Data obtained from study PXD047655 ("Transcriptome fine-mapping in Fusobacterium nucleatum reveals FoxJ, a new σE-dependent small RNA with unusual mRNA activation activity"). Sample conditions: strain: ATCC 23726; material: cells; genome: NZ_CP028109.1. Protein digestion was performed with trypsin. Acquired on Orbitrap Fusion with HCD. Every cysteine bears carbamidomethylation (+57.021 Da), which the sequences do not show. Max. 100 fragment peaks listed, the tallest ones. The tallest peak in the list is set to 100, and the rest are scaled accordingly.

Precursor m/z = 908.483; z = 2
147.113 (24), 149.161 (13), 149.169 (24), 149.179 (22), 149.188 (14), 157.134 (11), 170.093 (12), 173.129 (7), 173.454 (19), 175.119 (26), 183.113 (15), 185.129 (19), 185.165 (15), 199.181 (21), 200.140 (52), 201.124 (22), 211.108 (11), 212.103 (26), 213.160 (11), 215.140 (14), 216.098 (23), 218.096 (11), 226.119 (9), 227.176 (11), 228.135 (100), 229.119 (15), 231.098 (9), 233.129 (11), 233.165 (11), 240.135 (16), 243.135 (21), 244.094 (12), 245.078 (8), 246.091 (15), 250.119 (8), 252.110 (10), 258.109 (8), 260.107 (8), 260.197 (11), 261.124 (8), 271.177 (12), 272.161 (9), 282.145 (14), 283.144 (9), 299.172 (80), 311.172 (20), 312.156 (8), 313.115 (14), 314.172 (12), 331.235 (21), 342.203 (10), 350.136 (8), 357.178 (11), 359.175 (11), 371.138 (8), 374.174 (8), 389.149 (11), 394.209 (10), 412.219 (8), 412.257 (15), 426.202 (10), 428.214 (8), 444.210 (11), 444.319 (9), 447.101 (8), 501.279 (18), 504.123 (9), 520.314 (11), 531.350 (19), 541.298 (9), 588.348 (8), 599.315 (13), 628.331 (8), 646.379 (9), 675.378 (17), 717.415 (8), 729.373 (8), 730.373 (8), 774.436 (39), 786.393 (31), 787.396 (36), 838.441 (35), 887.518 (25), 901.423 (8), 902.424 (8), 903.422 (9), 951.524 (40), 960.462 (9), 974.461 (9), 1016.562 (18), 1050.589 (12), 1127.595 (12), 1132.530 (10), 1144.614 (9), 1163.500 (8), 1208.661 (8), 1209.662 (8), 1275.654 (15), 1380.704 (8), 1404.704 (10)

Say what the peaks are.
147.11 is y1 +K; 260.20 is y2 +I; 331.24 is y3 +A; 444.32 is y4 +I; 531.35 is y5 +S; 646.38 is y6 +D; 717.42 is y7 +A; 774.44 is y8 +G; 887.52 is y9 +I; 1016.56 is y10 +E; 1144.61 is y11 +Q; 1275.65 is y12 +M; 1404.70 is y13 +E; 228.14 is b2 +NL; 299.17 is b3 +A; 412.26 is b4 +L; 541.30 is b5 +E; 1127.60 is y11-NH3; 211.11 is b2-NH3; 282.15 is b3-NH3; 200.14 is a2; 271.18 is a3; 244.09 is internal GAD; 272.16 is internal SIA; 314.17 is internal ALE; 357.18 is internal IGAD; 371.14 is internal EMQ-H2O; 374.17 is internal LEM; 389.15 is internal EMQ; 428.21 is internal QEIG

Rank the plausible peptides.
NLALEMQEIGADSIAIK, probability 0.99

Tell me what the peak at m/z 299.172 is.
The ion b3 accounts for m/z 299.172: the first 3 residues (NLA), charge 1+.

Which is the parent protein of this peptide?
HMGL-like protein (oadA, D5RB19), residues 158 to 174.